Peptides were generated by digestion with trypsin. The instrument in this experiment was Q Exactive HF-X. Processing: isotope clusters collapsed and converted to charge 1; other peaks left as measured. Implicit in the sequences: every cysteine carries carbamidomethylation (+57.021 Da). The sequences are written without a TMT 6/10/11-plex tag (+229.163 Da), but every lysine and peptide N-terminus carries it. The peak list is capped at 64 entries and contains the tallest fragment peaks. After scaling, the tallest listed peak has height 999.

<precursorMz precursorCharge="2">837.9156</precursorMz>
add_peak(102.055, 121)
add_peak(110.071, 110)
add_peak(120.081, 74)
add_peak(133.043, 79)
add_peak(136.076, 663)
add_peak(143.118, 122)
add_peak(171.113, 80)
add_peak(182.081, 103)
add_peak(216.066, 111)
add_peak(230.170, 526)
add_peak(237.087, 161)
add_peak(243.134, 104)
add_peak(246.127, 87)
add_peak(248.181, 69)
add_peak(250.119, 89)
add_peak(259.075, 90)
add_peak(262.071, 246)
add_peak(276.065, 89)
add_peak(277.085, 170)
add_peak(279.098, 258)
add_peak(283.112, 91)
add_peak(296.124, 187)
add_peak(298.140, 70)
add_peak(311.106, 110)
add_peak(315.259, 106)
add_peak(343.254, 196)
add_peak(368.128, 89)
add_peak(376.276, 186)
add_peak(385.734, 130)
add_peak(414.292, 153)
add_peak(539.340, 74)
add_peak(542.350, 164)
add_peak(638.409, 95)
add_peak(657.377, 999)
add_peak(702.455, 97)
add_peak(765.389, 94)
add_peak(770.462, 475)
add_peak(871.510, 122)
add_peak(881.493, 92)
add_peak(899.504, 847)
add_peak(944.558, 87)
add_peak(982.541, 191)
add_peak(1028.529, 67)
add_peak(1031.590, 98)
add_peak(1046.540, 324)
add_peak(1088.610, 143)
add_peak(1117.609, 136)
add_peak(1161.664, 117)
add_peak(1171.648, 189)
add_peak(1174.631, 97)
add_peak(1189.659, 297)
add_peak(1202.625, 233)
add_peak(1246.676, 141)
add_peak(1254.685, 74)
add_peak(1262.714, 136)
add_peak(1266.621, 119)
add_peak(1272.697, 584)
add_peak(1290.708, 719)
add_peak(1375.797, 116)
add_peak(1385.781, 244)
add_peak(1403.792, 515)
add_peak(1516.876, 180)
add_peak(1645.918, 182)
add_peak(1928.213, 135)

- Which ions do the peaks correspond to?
  182.081 (y1+ +Y), 296.124 (y2+ +N), 343.254 (b1+ +I), 414.292 (b2+ +A), 542.350 (b3+ +Q), 657.377 (b4+ +D), 770.462 (b5+ +L), 899.504 (b6+ +E), 1046.540 (b7+ +M(ox)), 1266.621 (b9+ +YG), 279.098 (y2-NH3+), 881.493 (b6-H2O+), 982.541 (b7-CH4SO+), 1028.529 (b7-H2O+), 1202.625 (b9-CH4SO+), 315.259 (a1+), 871.510 (a6+), 368.128 (internal M(ox)YG), 102.055 (immonium E), 136.076 (immonium Y), 230.170 (intact tag)

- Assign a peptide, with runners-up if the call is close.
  {"IAQDLEM(ox)YGINY": 0.99}

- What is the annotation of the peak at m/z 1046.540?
  The identity of the m/z 1046.540 peak is b7+: the first 7 residues (IAQDLEM), charge 1+.